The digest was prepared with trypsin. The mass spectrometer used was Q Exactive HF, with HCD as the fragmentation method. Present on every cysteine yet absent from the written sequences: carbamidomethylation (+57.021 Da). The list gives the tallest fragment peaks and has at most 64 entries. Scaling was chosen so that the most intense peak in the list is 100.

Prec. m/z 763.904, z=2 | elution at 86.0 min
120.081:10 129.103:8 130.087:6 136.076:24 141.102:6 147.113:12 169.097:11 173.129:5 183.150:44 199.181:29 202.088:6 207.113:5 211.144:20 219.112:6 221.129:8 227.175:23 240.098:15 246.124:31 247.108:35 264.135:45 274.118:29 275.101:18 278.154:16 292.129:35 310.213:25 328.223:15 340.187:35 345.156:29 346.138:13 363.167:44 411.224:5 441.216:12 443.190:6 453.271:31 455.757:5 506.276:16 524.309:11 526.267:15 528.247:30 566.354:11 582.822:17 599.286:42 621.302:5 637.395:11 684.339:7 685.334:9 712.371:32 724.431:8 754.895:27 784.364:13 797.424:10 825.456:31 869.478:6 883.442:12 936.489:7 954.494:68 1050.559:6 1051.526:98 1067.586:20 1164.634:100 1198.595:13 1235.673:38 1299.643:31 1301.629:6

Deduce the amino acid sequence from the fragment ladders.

The precursor is at m/z 763.904, its charge is 2+, and its neutral mass is 1525.793 Da.

From the C-terminus, the y series, with water plus one proton (19.018) as its origin:
y1 147.113: +128.095 = K
y2 278.154: +131.041 = M
y3 441.216: +163.062 = Y
y4 528.247: +87.031 = S
y5 599.286: +71.039 = A
y6 712.371: +113.085 = L/I
y7 825.456: +113.085 = L/I
y8 954.494: +129.038 = E
y9 1067.586: +113.092 = L/I
y10 1164.634: +97.048 = P
y11 1235.673: +71.039 = A
From the last y ion to the intact peptide (MH+): 291.13 = a gap (could be Q + Y, in either order)

With a proton (1.007) as the starting point, the b ladder from the N-terminus reads:
b2 292.129: +291.122 = a gap (could be Q + Y, in either order)
b3 363.167: +71.038 = A

What the steps support is [291.122 Da]APLELLASYMK; they leave the rest open. L is written for L/I.

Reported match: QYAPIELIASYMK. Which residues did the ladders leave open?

QY weighs 291.122, for the gap of 291.122.
Its calculated mass is 1525.785 Da, and the precursor gives 1525.793.

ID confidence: 99%
Fragment annotation: 147.113 -> y1, 278.154 -> y2, 441.216 -> y3, 528.247 -> y4, 599.286 -> y5, 712.371 -> y6, 825.456 -> y7, 954.494 -> y8, 1067.586 -> y9, 1164.634 -> y10, 582.822 -> y10 2+, 1235.673 -> y11, 292.129 -> b2, 363.167 -> b3, 129.103 -> y1-H2O, 130.087 -> y1-NH3, 936.489 -> y8-H2O, 1050.559 -> y9-NH3, 274.118 -> b2-H2O, 275.101 -> b2-NH3, 345.156 -> b3-H2O, 346.138 -> b3-NH3, 443.190 -> b4-NH3, 684.339 -> b6-H2O, 797.424 -> b7-H2O, 264.135 -> a2, 754.895 -> prec-H2O 2+, 141.102 -> int(AP-CO), 169.097 -> int(AP), 183.150 -> int(PI-CO), 199.181 -> int(LI-CO), 211.144 -> int(PI), 227.175 -> int(LI), 340.187 -> int(PIE), 411.224 -> int(APIE), 453.271 -> int(PIEL), 566.354 -> int(PIELI), 637.395 -> int(PIELIA), 136.076 -> immonium Y